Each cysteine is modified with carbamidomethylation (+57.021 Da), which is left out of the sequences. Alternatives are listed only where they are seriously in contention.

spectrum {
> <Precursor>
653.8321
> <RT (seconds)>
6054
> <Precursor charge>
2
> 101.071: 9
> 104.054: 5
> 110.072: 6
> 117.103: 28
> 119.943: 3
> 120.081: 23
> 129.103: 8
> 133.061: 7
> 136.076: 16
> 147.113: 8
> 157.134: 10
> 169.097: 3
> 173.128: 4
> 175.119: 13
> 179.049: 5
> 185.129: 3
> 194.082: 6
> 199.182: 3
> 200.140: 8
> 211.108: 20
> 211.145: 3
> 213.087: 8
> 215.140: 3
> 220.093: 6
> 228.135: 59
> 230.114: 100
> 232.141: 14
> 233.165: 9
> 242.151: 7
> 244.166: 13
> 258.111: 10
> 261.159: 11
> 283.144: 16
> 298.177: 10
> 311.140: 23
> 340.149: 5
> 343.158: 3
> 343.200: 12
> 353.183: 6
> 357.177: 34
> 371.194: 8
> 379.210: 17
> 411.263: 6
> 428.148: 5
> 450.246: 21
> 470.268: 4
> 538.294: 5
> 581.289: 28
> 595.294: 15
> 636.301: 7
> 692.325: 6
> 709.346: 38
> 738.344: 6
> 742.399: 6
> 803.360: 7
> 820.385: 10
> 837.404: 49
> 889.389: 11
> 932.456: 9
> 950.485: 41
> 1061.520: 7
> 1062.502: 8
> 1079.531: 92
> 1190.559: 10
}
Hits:
- VQELQQMAFGR, probability 99%
PTMs: none; Chemical formula: C56H91N17O17S; Monoisotopic mass: 1305.6500 Da; Precursor error: -0.2 ppm; Bond coverage: 9 of 10; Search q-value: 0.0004; Observed mass: 1305.650 Da
Assigned peaks: 175.119: y1, 232.141: y2, 379.210: y3, 450.246: y4, 581.289: y5, 709.346: y6, 837.404: y7, 950.485: y8, 1079.531: y9, 228.135: b2, 357.177: b3, 692.325: y6-NH3, 820.385: y7-NH3, 1061.520: y9-H2O, 1062.502: y9-NH3, 1190.559: y10-NH3, 595.294: y10-H2O^2, 211.108: b2-NH3, 340.149: b3-NH3, 200.140: a2, 230.114: internal QE-CO, 242.151: internal LQ, 258.111: internal QE, 353.183: internal QEL-H2O, 371.194: internal QEL, 101.071: Q immonium, 104.054: M immonium, 120.081: F immonium

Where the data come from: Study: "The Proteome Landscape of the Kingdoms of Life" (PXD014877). Conditions of this sample: organism: Gallus gallus; fraction: high-pH fraction 7. Cleaved with trypsin. Instrument = Q Exactive; fragmentation = HCD.